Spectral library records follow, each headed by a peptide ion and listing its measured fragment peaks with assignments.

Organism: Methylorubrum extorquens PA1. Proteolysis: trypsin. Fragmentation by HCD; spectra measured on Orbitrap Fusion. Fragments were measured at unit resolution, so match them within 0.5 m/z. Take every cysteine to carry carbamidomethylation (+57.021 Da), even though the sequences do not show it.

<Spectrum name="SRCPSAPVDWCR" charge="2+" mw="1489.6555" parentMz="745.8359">
<mz>129.14 175.53 227.09 244.17 270.12 484.39 486.63 500.54 504.11 505.69 514.02 521.27 522.26 527.14 530.10 531.63 549.91 587.21 609.05 615.27 616.25 640.53 658.89 662.23 673.04 681.85 688.34 692.03 697.80 705.88 724.91 728.62 737.26 832.51 855.28 940.41 970.53 971.49 1087.54 1088.62</mz>
<intensity>0.179 0.154 0.256 0.138 0.200 0.194 0.159 0.150 0.175 0.219 0.136 0.791 0.138 0.157 0.143 0.146 0.359 0.208 0.232 0.146 0.144 0.164 0.152 0.141 0.194 0.195 0.160 0.158 0.137 0.143 0.165 0.376 0.170 0.178 0.139 0.221 1.000 0.312 0.395 0.162</intensity>
<assignment>"" "" "b2-NH3" "b2" "" "b4-NH3" "" "" "" "" "" "y3" "y3 isotope" "" "" "" "" "" "" "" "" "" "b11²⁺" "" "" "" "" "" "" "" "" "" "" "y6" "b8" "" "b9" "b9 isotope" "y9" "y9 isotope"</assignment>
</Spectrum>
Confidence: 99%

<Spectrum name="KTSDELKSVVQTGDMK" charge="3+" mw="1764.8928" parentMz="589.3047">
<mz>129.19 130.20 143.24 147.12 159.14 171.07 185.12 215.30 242.29 260.11 278.15 330.11 384.49 389.25 432.55 450.49 494.59 506.37 528.17 545.32 551.41 580.18 583.71 650.05 674.45 678.90 715.62 735.74 744.97 768.90 777.52 778.49 810.75 819.46 877.52 936.44 964.49 965.62 1008.52 1360.77</mz>
<intensity>1.000 0.152 0.153 0.282 0.120 0.121 0.196 0.120 0.213 0.469 0.489 0.135 0.136 0.129 0.129 0.136 0.130 0.346 0.135 0.182 0.234 0.280 0.526 0.118 0.128 0.138 0.137 0.193 0.275 0.319 0.192 0.297 0.120 0.615 0.154 0.143 0.445 0.168 0.123 0.144</intensity>
<assignment>"y1-H2O" "" "" "y1" "b3²⁺" "" "" "" "" "y2-H2O" "y2" "" "" "" "" "" "b9²⁺" "" "" "" "y5" "" "precursor-H2O³⁺" "b12-H2O²⁺" "b6" "" "" "" "b14²⁺" "y14²⁺" "" "y7" "b15²⁺ or y15-H2O²⁺" "y15²⁺" "y8" "" "y9" "y9 isotope" "" ""</assignment>
</Spectrum>
Confidence: 99%

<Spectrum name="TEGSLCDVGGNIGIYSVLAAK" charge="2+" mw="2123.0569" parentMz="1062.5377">
<mz>171.05 200.09 203.14 228.11 231.12 270.07 289.21 357.13 402.24 442.15 446.21 501.09 588.49 632.45 711.28 751.56 763.33 791.08 810.32 844.34 880.56 887.46 910.14 921.58 931.52 1020.96 1028.09 1032.45 1034.38 1039.96 1044.46 1056.14 1059.85 1067.53 1236.65 1262.71 1263.82 1362.03 1476.86 1477.87</mz>
<intensity>0.247 0.274 0.252 0.266 0.359 0.269 0.405 0.373 0.318 0.250 0.223 0.227 0.303 0.279 0.245 0.280 0.263 0.249 0.238 0.356 0.474 0.229 0.302 0.747 0.239 0.227 0.224 0.366 0.329 0.237 0.484 0.411 0.241 0.226 0.292 1.000 0.381 0.566 0.226 0.369</intensity>
<assignment>"" "y2-H2O" "a2" "" "b2" "b3-H2O" "y3" "b4-H2O" "y4" "" "" "" "y6" "" "" "y7" "b7" "" "" "b8-H2O" "" "" "" "y9" "" "" "" "" "" "" "" "" "" "" "" "y13" "y13 isotope" "" "y15" ""</assignment>
</Spectrum>
Confidence: 99%